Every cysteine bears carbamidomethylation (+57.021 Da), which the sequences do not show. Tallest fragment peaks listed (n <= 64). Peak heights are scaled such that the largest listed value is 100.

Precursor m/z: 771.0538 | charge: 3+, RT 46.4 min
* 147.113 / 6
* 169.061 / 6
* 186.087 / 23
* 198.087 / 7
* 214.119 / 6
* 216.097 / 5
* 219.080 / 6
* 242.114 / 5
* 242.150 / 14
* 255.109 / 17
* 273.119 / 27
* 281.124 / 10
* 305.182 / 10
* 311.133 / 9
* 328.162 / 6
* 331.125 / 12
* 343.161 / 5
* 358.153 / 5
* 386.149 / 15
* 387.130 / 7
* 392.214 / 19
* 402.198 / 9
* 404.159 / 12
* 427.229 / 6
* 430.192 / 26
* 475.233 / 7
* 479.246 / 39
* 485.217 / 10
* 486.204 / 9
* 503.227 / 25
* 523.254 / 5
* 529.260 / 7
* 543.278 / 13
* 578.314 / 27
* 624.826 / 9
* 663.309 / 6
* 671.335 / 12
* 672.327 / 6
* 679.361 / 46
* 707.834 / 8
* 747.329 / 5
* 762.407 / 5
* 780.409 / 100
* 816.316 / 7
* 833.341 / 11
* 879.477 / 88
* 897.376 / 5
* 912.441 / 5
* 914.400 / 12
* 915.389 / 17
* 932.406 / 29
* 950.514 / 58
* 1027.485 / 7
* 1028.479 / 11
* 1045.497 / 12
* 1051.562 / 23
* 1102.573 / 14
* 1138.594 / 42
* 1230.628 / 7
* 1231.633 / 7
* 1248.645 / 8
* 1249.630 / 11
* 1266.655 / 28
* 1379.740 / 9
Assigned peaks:
ion	m/z
y1	147.113
y3	305.182
y4	392.214
y5	479.246
y6	578.314
y7	679.361
y8	780.409
y9	879.477
y10	950.514
y11	1051.562
y12	1138.594
y13	1266.655
y14	1379.740
b2	186.087
b3	273.119
b4	404.159
b5	503.227
b8	833.341
b9	932.406
b10	1045.497
y13-H2O	1248.645
y13-NH3	1249.630
y13-H2O^2	624.826
b2-NH3	169.061
b3-H2O	255.109
b4-H2O	386.149
b4-NH3	387.130
b5-H2O	485.217
b5-NH3	486.204
b8-NH3	816.316
b9-H2O	914.400
b9-NH3	915.389
b10-H2O	1027.485
b10-NH3	1028.479
a5	475.233
int. QS-H2O	198.087
int. NV	214.119
int. QS	216.097
int. SM	219.080
int. IQ	242.150
int. SEN	331.125
int. ENV	343.161
int. VSEN	430.192
Possible peptides:
1. ANSMVSENVIQSTAVTTVSSGTK	very high
Mods: none
Precursor error: +1.0 ppm
Matched intensity: 85%
Backbone bonds with an ion: 18 of 22
Source protein: Aminoacyl tRNA synthase complex-interacting multifunctional protein 1 (AIMP1, Q12904)
Species: Homo sapiens
Order not fixed by the main ion series: A1-N2, S6-N8, G21-T22

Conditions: The sample is from Homo sapiens. How were the ions fragmented? By HCD.